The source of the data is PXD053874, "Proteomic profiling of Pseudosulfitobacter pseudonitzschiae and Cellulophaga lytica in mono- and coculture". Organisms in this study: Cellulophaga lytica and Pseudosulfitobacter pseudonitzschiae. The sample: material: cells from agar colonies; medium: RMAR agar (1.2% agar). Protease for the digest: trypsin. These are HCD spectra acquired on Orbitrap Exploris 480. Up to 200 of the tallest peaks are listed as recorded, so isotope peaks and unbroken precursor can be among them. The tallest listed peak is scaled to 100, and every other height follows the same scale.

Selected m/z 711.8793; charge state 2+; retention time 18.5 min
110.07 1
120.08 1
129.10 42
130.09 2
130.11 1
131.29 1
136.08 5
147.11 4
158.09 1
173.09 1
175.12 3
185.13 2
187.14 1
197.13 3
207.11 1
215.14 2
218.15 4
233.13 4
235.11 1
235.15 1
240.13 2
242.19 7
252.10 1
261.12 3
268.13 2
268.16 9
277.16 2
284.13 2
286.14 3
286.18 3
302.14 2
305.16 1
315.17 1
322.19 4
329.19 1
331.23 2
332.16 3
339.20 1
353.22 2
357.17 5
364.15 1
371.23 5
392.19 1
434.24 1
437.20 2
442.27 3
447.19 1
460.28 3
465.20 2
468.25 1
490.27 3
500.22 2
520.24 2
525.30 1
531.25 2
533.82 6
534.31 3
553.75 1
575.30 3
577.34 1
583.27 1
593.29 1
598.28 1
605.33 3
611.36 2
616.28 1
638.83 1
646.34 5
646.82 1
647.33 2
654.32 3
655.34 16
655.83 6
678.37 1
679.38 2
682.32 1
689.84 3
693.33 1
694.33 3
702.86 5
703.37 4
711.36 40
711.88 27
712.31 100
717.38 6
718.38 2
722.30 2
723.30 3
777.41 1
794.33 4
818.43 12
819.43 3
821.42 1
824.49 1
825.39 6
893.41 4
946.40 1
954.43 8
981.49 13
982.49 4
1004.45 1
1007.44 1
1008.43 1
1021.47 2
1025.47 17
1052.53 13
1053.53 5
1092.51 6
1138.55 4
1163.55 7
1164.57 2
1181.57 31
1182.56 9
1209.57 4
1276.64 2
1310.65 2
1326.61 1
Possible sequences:
  IKEAYTAADELAK 0.99
Modifications: none; Formula: C63H103N15O22; Share of listed intensity explained: 44%; Bond coverage: 12 of 12; Protein match: Pyruvate dehydrogenase (Acetyl-transferring) (Celly_1956, F0RD77); Protein's organism: Cellulophaga lytica; Precursor neutral mass: 1421.744 Da; Cleavage: one end was not made by the enzyme
Ions assigned:
ion	m/z
y1-H2O	129.10
y1-NH3	130.09
y1-H2O isotope	130.11
imm Y	136.08
y1	147.11
int. TA	173.09
int. LA	185.13
y2	218.15
b2	242.19
y6-NH3++	315.17
y3	331.23
b3-H2O	353.22
int. EAY	364.15
b3	371.23
b4	442.27
y4	460.28
int. EAYT	465.20
y5	575.30
b5	605.33
b12++	638.83
y6	646.34
y12-NH3++	646.82
y12++	655.34
y12++ isotope	655.83
p-H2O++	702.86
p-H2O++ isotope	703.37
p++	711.88
y7	717.38
y7 isotope	718.38
b7	777.41
y8	818.43
y8 isotope	819.43
y9	981.49
y9 isotope	982.49
y10	1052.53
y10 isotope	1053.53
b10	1092.51
y11-H2O	1163.55
y11	1181.57
b12	1276.64